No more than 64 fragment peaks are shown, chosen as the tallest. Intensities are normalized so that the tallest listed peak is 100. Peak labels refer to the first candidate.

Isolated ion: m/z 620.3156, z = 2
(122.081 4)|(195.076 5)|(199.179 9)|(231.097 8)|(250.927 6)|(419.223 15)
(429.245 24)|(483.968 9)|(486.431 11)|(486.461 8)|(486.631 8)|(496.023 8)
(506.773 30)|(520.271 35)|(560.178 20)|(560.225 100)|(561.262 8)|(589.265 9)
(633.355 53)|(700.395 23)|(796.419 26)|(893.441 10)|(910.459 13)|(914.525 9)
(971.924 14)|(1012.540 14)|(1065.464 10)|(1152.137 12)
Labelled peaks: 231.097 = b2, 419.223 = y4, 520.271 = y5, 589.265 = b5-H2O, 633.355 = y6, 796.419 = y7, 893.441 = y8-NH3, 910.459 = y8
Proposed peptide: ETVNYLTSQGK, 99%
Modifications: none
Monoisotopic mass: 1238.6143 Da
Explained intensity: 34%
Bonds covered: 6 of 10
Protein: Pyruvate-flavodoxin oxidoreductase 4 (SS50377_12070, K7R8N0)
Protein positions: 281-291
Organism: Spironucleus salmonicida
Precursor neutral mass: 1238.617 Da
Order not fixed by the main ion series: E1-T2, S8-K11

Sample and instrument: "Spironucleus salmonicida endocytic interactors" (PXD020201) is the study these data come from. Organism of origin: Spironucleus salmonicida. Recorded for this sample: extract: native anti-HA co-immunoprecipitation eluate. Digestion of the proteins employed trypsin. Mass spectrometer used: Orbitrap Fusion Lumos.